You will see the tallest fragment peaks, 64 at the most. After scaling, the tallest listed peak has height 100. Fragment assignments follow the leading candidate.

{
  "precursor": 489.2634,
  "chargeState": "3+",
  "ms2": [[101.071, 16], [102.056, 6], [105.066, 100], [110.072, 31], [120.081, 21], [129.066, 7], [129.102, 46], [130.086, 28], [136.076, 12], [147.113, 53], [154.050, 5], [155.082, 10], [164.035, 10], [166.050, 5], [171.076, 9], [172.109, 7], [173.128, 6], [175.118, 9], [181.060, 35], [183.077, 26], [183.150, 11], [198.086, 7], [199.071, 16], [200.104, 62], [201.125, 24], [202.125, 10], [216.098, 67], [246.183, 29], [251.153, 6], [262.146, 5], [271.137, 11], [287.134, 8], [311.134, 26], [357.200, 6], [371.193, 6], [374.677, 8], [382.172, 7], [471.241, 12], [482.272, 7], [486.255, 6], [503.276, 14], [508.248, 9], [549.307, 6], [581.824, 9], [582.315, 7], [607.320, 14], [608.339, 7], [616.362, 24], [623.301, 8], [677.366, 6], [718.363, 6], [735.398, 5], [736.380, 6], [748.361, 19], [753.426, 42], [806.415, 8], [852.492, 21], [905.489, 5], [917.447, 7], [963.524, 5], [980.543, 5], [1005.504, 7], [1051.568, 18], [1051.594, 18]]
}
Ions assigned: 147.113 -> y1 +K, 246.183 -> y2 +V, 503.276 -> y4 +QE, 616.362 -> y5 +L, 753.426 -> y6 +H, 852.492 -> y7 +V, 980.543 -> y8 +Q, 1051.594 -> y9 +A, 216.098 -> b2 +SQ, 287.134 -> b3 +A, 129.102 -> y1-H2O, 130.086 -> y1-NH3, 486.255 -> y4-NH3, 963.524 -> y8-NH3, 482.272 -> y8-NH3++, 581.824 -> y10-NH3++, 198.086 -> b2-H2O, 199.071 -> b2-NH3, 371.193 -> internal LQE, 508.248 -> internal HLQE, 101.071 -> imm(Q), 102.056 -> imm(E), 110.072 -> imm(H)
First choice: SQAQAQVHLQEVK (prob. 99%)
Modifications: none; Formula: C62H104N20O21; Error: -0.1 ppm; Share of listed intensity explained: 45%; Bonds covered: 10 of 12; Protein: Synaptotagmin-5 (Syt5, P47861); Location: 63-75; Organism: Rattus norvegicus; Measured neutral mass: 1464.768 Da

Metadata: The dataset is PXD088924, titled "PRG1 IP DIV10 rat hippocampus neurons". The sample was taken from Rattus norvegicus. Sample details: material: primary hippocampal neurons, immunoprecipitate; time: 10 days in vitro. The digestion used trypsin. MS used: Q Exactive HF-X. Note that fragments of known charge are reported as if singly charged.